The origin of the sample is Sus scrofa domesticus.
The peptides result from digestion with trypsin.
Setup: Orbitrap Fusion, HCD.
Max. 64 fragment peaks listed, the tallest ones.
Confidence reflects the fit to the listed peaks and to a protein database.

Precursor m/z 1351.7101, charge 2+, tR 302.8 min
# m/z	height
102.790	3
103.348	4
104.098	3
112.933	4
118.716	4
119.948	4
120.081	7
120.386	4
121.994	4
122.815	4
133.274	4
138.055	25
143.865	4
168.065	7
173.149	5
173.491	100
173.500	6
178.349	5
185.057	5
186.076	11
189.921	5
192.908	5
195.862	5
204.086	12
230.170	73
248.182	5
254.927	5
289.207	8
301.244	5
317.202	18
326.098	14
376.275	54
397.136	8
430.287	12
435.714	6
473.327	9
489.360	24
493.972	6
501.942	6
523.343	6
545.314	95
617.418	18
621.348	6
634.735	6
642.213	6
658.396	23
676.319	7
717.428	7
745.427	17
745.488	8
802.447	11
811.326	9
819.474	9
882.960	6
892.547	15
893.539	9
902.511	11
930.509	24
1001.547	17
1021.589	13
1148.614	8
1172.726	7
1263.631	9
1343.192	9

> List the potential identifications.
- (+229.16)-SLDLSGQAFDEAFAEFQQLK(+229.16) [confident]

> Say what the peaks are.
120.081: immonium F; 230.170: tag ion; 289.207: a1; 317.202: b1; 376.275: y1; 430.287: b2; 489.360: y2; 545.314: b3; 617.418: y3; 658.396: b4; 745.427: b5; 802.447: b6; 892.547: y5; 902.511: a7; 930.509: b7; 1001.547: b8; 1021.589: y6; 1148.614: b9; 1263.631: b10; 1343.192: prec-NH3++

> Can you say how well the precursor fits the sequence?
Computed m/z 1351.7075, giving +1.9 ppm error.

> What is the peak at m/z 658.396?
m/z 658.396 is labelled b4, which refers to the first 4 residues (SLDL), charge 1+.

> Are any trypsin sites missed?
There are none.

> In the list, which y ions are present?
y1, y2, y3, y5 and y6.